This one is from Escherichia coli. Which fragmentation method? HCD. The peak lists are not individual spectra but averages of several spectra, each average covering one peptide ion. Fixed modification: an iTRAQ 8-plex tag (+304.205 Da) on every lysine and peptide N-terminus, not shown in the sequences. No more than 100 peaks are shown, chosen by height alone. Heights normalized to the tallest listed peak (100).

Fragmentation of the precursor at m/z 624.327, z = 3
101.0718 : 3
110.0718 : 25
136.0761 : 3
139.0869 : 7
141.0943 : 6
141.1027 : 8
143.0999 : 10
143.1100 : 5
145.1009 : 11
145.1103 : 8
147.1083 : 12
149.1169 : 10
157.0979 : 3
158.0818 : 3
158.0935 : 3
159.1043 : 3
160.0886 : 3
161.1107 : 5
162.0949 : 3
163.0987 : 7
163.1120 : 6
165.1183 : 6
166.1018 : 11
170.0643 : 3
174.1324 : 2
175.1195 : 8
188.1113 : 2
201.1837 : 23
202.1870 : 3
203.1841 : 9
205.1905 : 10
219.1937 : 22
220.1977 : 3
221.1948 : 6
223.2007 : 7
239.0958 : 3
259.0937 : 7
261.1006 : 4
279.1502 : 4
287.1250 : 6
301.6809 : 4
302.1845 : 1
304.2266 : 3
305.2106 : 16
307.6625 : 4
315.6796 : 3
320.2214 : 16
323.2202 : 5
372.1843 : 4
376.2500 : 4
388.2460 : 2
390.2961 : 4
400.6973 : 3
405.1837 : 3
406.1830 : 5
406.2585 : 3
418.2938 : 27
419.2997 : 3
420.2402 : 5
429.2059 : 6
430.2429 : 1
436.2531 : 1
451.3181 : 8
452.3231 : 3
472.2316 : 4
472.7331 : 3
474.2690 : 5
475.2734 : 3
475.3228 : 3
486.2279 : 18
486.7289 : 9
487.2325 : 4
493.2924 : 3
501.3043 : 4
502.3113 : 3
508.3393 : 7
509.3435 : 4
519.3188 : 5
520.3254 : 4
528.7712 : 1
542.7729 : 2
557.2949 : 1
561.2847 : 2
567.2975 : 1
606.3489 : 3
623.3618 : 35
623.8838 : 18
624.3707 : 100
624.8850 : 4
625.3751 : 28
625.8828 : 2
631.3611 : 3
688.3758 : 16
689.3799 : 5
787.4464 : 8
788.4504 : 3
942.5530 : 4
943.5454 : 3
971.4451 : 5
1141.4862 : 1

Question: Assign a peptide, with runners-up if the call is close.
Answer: DHGEGGNLVGSALQGR
Assignment confidence: 0.99

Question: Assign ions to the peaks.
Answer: 101.0718: imm Q, 110.0718: imm H, 158.0935: y1-NH3, 175.1195: y1, 279.1502: b2²⁺, 305.2106: tag ion, 307.6625: b3²⁺, 372.1843: b4²⁺, 400.6973: b5²⁺, 420.2402: b1, 429.2059: b6²⁺, 486.2279: b7²⁺, 486.7289: b7²⁺ 13C, 487.2325: b7²⁺ 13C2, 542.7729: b8²⁺, 557.2949: b2, 631.3611: y6, 688.3758: y7, 689.3799: y7 13C, 787.4464: y8, 788.4504: y8 13C, 971.4451: b7